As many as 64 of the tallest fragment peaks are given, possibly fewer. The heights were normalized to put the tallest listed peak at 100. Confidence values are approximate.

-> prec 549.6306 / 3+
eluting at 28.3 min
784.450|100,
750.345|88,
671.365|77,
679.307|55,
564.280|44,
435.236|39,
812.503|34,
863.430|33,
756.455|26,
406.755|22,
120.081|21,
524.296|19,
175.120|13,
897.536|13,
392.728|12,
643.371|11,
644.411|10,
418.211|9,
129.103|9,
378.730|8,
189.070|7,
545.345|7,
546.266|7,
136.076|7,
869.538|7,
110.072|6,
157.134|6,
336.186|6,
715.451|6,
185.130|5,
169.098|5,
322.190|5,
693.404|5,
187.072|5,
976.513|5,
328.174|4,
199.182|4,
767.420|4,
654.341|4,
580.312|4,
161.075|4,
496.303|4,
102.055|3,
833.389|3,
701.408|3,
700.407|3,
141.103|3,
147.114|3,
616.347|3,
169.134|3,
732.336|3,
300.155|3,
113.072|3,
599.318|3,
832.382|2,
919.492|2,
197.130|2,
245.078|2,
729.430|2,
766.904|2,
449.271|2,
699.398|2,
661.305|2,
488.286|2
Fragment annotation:
175.12 → y1+ +R
435.24 → y3+ +PY
564.28 → y4+ +E
679.31 → y5+ +D
750.35 → y6+ +A
863.43 → y7+ +I
976.51 → y8+ +L
328.17 → b3+ +NGR
524.30 → b5+ +PV
671.37 → b6+ +F
336.19 → b6++
784.45 → b7+ +L
392.73 → b7++
897.54 → b8+ +I
449.27 → b8++
418.21 → y3-NH3+
546.27 → y4-H2O+
732.34 → y6-H2O+
654.34 → b6-NH3+
767.42 → b7-NH3+
496.30 → a5+
643.37 → a6+
756.46 → a7+
869.54 → a8+
157.13 → int. IA-CO
169.13 → int. PV-CO
185.13 → int. IA
187.07 → int. AD
197.13 → int. PV
245.08 → int. DE
300.16 → int. IAD
102.06 → imm(E)
120.08 → imm(F)
136.08 → imm(Y)
Matches:
1. NGRPVFLIADEPYR [99%]
PTMs: none
Theoretical neutral mass: 1645.8576 Da
Precursor mass error: +7.5 ppm
Bonds covered: 9 of 13

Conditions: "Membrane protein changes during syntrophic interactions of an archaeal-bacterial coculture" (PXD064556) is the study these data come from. The study's record names Nitratidesulfovibrio vulgaris str. Hildenborough and Methanococcus maripaludis S2. Enzymatic digestion was performed using trypsin. MS2 spectra: HCD, acquired on Orbitrap Exploris 480.